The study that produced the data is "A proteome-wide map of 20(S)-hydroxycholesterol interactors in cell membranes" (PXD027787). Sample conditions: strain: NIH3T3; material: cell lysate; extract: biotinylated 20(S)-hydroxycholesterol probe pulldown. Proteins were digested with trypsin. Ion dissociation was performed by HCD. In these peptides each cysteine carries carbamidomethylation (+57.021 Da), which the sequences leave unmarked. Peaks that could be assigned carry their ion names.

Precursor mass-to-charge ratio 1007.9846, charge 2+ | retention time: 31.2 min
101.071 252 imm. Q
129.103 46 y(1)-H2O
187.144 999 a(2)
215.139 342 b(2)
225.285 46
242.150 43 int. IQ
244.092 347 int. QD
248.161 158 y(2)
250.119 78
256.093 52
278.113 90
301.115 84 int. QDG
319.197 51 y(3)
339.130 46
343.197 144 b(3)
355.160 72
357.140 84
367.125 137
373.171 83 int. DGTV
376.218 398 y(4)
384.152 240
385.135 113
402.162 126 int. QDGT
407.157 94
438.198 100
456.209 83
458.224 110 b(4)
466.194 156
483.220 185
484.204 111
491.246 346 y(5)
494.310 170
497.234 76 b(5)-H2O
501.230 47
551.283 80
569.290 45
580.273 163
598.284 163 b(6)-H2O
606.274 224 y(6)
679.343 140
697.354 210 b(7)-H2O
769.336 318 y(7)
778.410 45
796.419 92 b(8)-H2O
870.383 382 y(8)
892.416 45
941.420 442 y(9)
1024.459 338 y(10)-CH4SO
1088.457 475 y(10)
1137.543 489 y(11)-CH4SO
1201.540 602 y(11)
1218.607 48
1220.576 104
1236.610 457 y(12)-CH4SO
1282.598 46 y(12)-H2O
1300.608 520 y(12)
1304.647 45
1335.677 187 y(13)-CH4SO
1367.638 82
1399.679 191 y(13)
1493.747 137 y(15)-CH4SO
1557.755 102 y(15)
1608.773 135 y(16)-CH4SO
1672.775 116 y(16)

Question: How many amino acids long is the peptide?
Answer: Number of residues: 19.

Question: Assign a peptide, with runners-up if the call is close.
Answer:
1) TIQDGTVVLM[Oxidation]ATYDDGATK: 99%

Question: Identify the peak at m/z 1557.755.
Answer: Ion: y(15). m/z: 1557.755. Corresponds to the last 15 residues (GTVVLMATYDDGATK), charge 1+.

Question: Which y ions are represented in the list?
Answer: y2, y3, y4, y5, y6, y7, y8, y9, y10, y11, y12, y13, y15 and y16.

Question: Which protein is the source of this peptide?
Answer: Protein FAM3C (Fam3c, Q91VU0), residues 138 to 156.

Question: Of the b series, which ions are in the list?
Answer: b2, b3 and b4.